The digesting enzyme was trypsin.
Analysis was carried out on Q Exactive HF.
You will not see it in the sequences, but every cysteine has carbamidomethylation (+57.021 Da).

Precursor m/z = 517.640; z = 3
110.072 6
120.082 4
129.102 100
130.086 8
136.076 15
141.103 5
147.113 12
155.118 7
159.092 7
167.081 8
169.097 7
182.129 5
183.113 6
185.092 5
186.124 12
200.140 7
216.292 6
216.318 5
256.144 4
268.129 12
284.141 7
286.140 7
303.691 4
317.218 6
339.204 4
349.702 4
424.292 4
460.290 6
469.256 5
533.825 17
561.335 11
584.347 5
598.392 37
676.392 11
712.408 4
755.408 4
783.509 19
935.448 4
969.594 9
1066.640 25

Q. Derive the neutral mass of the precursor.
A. 1549.898 Da, obtained as 3 × (m/z − 1.00728).

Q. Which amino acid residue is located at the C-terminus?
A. Lysine, i.e. K.

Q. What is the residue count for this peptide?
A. Number of residues: 15.

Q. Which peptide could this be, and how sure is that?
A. {"KAPSTPWGKPALGLK": 0.99}

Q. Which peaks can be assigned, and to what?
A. 129.102 is y1-H2O, 130.086 is y1-NH3, 147.113 is y1, 159.092 is immonium W, 182.129 is b2-H2O, 183.113 is b2-NH3, 200.140 is b2, 268.129 is int. PST-H2O, 286.140 is int. PST, 317.218 is y3, 339.204 is int. PALG, 469.256 is int. PWGK, 533.825 is y10++, 584.347 is y11++, 598.392 is y6, 676.392 is y13++, 783.509 is y8, 969.594 is y9, 1066.640 is y10

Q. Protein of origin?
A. Large ribosomal subunit protein uL2 (rplB, A0AAX1K108), residues 244 to 258.

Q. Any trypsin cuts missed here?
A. 1; cleavage was missed after K1.

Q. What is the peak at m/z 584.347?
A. That peak, m/z 584.347, is y11++: the last 11 residues (TPWGKPALGLK), charge 2+.